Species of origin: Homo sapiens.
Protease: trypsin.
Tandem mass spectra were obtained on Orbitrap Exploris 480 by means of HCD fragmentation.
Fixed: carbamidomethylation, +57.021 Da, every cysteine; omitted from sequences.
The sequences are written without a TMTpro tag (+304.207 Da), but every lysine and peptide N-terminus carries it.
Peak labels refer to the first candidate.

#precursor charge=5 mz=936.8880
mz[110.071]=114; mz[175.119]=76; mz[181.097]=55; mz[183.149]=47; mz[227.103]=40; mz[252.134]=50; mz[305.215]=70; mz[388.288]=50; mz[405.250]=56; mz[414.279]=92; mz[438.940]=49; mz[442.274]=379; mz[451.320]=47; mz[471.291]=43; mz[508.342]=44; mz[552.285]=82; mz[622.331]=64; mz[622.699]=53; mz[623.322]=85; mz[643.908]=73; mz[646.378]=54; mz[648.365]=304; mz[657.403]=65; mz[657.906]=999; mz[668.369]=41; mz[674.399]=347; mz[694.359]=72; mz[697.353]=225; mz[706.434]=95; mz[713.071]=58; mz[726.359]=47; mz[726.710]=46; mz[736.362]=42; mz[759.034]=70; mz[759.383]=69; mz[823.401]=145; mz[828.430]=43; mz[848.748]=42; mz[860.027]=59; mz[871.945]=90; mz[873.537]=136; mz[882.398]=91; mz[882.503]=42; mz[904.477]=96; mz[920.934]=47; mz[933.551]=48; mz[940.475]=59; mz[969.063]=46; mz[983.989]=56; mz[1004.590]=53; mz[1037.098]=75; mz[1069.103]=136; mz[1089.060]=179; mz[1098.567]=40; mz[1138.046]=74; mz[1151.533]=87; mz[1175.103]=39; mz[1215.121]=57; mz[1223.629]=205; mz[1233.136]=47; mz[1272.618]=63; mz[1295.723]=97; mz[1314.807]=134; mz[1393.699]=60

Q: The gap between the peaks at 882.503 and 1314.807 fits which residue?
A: The spacing of 432.304 matches lysine (K) with a TMTpro tag, whose residue mass is 432.302.

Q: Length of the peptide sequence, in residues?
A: A total of 38 residues.

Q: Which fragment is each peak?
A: y1+ +R = 175.119 | y6+ = 674.399 | y12+ = 1393.699 | y12++ = 697.353 | y17++ = 920.934 | y21++ = 1138.046 | y21+++ = 759.034 | y24++ +PTA = 1272.618 | y24+++ = 848.748 | b1+ +H = 442.274 | b3+ +PE = 668.369 | b5+ +LT = 882.503 | b6+ +K = 1314.807 | b6++ = 657.906 | b6+++ = 438.940 | b7++ +P = 706.434 | b7+++ = 471.291 | b10++ +PPL = 860.027 | b11++ +M(+15.99) = 933.551 | b11+++ = 622.699 | b12++ +A = 969.063 | b12+++ = 646.378 | b13++ +A = 1004.590 | b14++ +E = 1069.103 | b14+++ = 713.071 | y12-H3PO4+ = 1295.723 | y12-H3PO4++ = 648.365 | y16-H3PO4++ = 828.430 | y17-H3PO4++ = 871.945 | y18-H3PO4++ = 940.475 | y19-H3PO4++ = 983.989 | y21-H3PO4++ = 1089.060 | y23-H3PO4++ = 1175.103 | y24-H3PO4++ = 1223.629 | a1+ = 414.279 | int PE = 227.103 | int PPPL = 405.250 | int PPPLM(+15.99) = 552.285 | int PPPLM(+15.99)A = 623.322 | int PELTK = 873.537 | imm. H = 110.071 | whole tag = 305.215

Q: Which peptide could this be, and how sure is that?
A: HPELTKPPPLM(+15.99)AAEPTAPLSHSASSDPADRLS(+79.97)PFLAAR, near certain, 99%

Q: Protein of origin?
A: TBC1 domain family member 24 (TBC1D24, Q9ULP9), residues 449 to 486.

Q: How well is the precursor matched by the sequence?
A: The expected m/z is 936.8886, making the error -0.7 ppm.